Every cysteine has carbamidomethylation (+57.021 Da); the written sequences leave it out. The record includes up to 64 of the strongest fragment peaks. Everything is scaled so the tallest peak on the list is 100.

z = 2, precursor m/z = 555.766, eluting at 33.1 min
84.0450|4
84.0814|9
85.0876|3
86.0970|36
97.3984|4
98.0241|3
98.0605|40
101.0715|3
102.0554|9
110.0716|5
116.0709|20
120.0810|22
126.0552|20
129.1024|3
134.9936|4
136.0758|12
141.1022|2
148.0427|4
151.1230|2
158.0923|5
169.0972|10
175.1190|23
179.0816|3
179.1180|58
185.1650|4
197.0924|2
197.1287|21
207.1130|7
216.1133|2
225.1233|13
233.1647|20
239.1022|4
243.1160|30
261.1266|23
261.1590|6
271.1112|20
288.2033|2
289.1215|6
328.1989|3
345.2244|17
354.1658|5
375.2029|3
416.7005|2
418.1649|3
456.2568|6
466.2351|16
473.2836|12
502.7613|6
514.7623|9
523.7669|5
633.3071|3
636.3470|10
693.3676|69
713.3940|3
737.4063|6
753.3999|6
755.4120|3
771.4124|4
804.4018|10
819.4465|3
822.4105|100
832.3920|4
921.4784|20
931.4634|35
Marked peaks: y1 +R (175.1190), y2 +L (288.2033), y3 +G (345.2244), y4 +Q (473.2836), y5 +Y (636.3470), y6 +G (693.3676), y7 +E (822.4105), y8 +V (921.4784), b2 +(ac)-M(ox)V (289.1215), b3 +E (418.1649), y1-NH3 (158.0923), y3-NH3 (328.1989), y4-NH3 (456.2568), y7-H2O (804.4018), b2-CH4SO (225.1233), b2-H2O (271.1112), b3-CH4SO (354.1658), a2 (261.1266), precursor-CH4SO++ (523.7669), immonium E-H2O (84.0450), immonium L/I (86.0970), immonium Q (101.0715), immonium E (102.0554), immonium Y (136.0758)
Best match: (ac)-M(ox)VEGYQGLR
Certainty: 99%
Alternatives: nothing close
Chemical formula: C47H75N13O16S | Bond coverage: 8 of 8 | Protein match: Plectin (PLEC, Q15149) | Location: 308-316

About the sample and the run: The sample originates from Homo sapiens. This study presents an algorithm to identify cross-linked peptides from mass spectra. It is tested on a data set of human calmodulin in complex with the actin-binding domain of plectin, cross-linked with DSS. Sample conditions: material: protein complex of calmodulin and plectin actin-binding domain; treatment: cross-linking with DSS (disuccinimidyl suberate); method: LC-MS/MS, Q Exactive. Digestion was done with trypsin. Acquired with HCD fragmentation.